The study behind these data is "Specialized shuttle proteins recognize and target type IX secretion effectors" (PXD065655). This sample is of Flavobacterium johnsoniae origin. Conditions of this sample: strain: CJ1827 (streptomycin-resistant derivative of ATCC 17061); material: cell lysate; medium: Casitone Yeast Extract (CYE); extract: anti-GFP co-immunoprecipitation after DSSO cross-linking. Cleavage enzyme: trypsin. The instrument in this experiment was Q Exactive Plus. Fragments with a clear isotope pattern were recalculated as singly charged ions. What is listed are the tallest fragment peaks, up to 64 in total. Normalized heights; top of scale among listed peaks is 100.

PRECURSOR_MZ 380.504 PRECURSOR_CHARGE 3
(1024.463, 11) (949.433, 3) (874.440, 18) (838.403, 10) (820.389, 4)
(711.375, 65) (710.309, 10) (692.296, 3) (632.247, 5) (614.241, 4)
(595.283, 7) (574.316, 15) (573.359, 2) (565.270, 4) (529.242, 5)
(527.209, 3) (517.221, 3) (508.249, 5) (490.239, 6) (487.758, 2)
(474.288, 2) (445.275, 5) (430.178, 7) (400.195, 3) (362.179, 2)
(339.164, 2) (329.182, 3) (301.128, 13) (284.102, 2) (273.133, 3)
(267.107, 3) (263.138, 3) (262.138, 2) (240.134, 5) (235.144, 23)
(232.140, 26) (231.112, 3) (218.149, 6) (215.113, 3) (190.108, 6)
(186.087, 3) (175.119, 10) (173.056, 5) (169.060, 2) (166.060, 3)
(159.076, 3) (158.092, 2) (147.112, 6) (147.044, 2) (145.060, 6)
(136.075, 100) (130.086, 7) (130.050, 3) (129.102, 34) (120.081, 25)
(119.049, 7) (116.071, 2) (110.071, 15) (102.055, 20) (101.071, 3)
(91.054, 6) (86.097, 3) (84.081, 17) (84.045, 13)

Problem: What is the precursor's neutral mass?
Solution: 1138.490 Da, where the mass equals 3 times (m/z − 1.00728).

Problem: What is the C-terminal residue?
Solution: R = arginine.

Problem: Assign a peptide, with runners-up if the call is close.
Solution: N[+0.9840]GEKDSEFGR
Match probability: 98%

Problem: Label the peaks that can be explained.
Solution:
175.119 → y1
232.140 → y2
190.108 → y3²⁺
508.249 → y4
595.283 → y5
710.309 → y6
838.403 → y7
1024.463 → y9
173.056 → b2
632.247 → b6
158.092 → y1-NH3
215.113 → y2-NH3
362.179 → y3-NH3
490.239 → y4-H2O
692.296 → y6-H2O
820.389 → y7-H2O
949.433 → y8-H2O
527.209 → b5-H2O
614.241 → b6-H2O
145.060 → a2
84.045 → immonium E-H2O
84.081 → immonium K-NH3
102.055 → immonium E
120.081 → immonium F

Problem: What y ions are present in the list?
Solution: y1, y2, y3, y4, y5, y6, y7 and y9.

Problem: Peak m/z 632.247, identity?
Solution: It is b6 at m/z 632.247: the first 6 residues (NGEKDS), charge 1+.

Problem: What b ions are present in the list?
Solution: b2 and b6.